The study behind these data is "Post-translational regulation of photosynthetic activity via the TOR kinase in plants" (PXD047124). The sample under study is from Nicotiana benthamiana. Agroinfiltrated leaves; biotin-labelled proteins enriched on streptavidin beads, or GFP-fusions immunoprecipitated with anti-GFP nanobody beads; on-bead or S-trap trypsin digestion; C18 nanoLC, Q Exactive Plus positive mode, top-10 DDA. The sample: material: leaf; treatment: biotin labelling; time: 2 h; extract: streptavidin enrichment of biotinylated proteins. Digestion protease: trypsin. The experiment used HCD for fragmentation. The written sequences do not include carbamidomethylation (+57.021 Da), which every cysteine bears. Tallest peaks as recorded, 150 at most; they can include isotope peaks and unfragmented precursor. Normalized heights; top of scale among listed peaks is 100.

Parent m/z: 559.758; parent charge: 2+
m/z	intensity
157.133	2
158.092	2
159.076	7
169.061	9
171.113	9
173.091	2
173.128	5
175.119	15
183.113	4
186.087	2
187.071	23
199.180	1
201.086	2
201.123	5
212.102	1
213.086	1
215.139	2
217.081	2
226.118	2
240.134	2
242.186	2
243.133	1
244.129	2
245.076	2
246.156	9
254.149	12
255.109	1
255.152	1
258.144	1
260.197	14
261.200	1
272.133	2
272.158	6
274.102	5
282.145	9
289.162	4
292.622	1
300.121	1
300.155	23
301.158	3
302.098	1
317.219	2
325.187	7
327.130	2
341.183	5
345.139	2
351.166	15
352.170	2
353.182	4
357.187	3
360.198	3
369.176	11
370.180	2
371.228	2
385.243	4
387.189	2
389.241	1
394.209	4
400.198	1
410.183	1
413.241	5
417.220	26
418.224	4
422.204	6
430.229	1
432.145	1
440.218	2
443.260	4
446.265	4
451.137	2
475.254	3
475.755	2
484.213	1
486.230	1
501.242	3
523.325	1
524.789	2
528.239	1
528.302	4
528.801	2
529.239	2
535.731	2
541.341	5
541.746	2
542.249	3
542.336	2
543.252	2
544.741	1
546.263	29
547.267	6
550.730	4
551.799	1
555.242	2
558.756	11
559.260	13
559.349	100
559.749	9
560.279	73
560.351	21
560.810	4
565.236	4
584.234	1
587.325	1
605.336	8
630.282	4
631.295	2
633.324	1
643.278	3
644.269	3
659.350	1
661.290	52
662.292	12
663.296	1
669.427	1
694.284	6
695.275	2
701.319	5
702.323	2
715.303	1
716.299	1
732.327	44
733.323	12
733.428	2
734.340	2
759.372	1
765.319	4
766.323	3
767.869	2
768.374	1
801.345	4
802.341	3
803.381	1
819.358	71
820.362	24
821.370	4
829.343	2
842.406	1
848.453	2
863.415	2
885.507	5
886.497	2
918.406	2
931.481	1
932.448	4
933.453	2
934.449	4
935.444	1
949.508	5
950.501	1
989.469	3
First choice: EGLSADEGANR
Confidence: 0.99
PTMs: none
Molecular formula: C43H71N15O20
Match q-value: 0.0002
Neutral mass: 1117.501 Da
Residues whose order the peaks leave open: none
Identified fragments: y8 (819.358) | y6 (661.290) | y7 (732.327) | y5 (546.263) | y4 (417.220) | y8 13C (820.362) | b2 (187.071) | b3 (300.155) | y1 (175.119) | y6 13C (662.292) | b4-H2O (369.176) | b3-H2O (282.145) | internal GL (171.113) | b2-H2O (169.061) | a2 (159.076) | y5 13C (547.267) | a3 (272.158) | internal SAD (274.102) | internal LS-CO (173.128) | internal LS (201.123) | y4 13C (418.224) | y8 13C2 (821.370) | y8-H2O (801.345) | internal LS-H2O (183.113) | y9 (932.448) | y2 (289.162) | b3 13C (301.158) | y10 (989.469) | y6-H2O (643.278) | y6-NH3 (644.269) | y3 (360.198) | y5-NH3 (529.239) | internal AN (186.087) | internal GLS-H2O (240.134) | y1-NH3 (158.092) | b4 (387.189) | internal DE (245.076) | b4-H2O 13C (370.180) | b5-H2O (440.218) | internal DE-CO (217.081) | y9 13C (933.453) | y2-NH3 (272.133) | b6-H2O (555.242) | y6 13C2 (663.296) | internal GLS (258.144) | y8++ (410.183) | y7-NH3 (715.303) | y4-NH3 (400.198) | y10-H2O++ (486.230) | internal DEG (302.098)